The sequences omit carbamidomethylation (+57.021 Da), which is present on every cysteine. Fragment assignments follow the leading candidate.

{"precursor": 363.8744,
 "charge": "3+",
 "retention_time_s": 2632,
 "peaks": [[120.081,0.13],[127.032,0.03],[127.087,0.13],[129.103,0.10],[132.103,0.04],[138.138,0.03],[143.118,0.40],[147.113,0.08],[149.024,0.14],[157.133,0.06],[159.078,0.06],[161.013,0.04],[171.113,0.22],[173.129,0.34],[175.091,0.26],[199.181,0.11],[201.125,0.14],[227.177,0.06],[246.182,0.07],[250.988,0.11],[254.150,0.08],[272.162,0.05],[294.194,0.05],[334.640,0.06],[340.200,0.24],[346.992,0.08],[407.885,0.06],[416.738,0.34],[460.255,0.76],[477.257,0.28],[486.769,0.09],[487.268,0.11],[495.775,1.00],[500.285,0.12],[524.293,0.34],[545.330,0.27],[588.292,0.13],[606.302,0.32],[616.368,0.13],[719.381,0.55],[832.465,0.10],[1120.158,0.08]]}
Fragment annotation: 132.103 y1 +L; 340.200 y3 +HA; 477.257 y4 +H; 606.302 y5 +E; 719.381 y6 +L; 832.465 y7 +L; 416.738 y7(2+); 460.255 y8(2+) +S; 495.775 y9(2+) +A; 171.113 b2 +VA; 588.292 y5-H2O; 486.769 y9-H2O(2+); 143.118 a2; 159.078 int(AS); 173.129 int(SL-CO); 199.181 int(LL-CO); 201.125 int(SL); 227.177 int(LL); 254.150 int(ASL-H2O); 272.162 int(ASL)
Candidate: VASLLEHHAL [confident]
Modifications: none; Calculated mass: 1088.5978 Da; Cleavages seen: 8 of 9

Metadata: The origin of the sample is Homo sapiens. Fragmentation was carried out by HCD.